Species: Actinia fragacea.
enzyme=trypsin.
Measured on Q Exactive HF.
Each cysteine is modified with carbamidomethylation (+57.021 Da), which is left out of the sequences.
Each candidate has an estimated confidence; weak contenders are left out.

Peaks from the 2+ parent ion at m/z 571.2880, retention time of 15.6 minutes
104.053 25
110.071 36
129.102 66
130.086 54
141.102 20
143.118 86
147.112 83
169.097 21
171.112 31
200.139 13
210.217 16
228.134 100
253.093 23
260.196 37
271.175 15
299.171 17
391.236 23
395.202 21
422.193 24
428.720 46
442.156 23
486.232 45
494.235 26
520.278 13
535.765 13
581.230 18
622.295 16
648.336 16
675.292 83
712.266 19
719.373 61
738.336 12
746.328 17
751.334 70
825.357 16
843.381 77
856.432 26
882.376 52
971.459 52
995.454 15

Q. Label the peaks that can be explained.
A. a2+ 143.12, y1+ 147.11, b7+ 751.33, y1-H2O+ 129.10, y6+ 719.37, y1-NH3+ 130.09, b8+ 882.38, y8+ 971.46, y7++ 428.72, y8++ 486.23, y2+ 260.20, H immonium 110.07, b2+ 171.11, y7+ 856.43, b5+ 494.24, M immonium 104.05, y3+ 391.24, internal-DH 253.09, b6+ 622.30, y5+ 648.34, b9+ 995.45, y4+ 520.28, y9++ 535.77

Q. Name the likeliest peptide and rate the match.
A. AVDHAQEMLK
Reliability: 99%
Lower-ranked matches: n/a

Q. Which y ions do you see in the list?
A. y1, y2, y3, y4, y5, y6, y7, y8 and y9.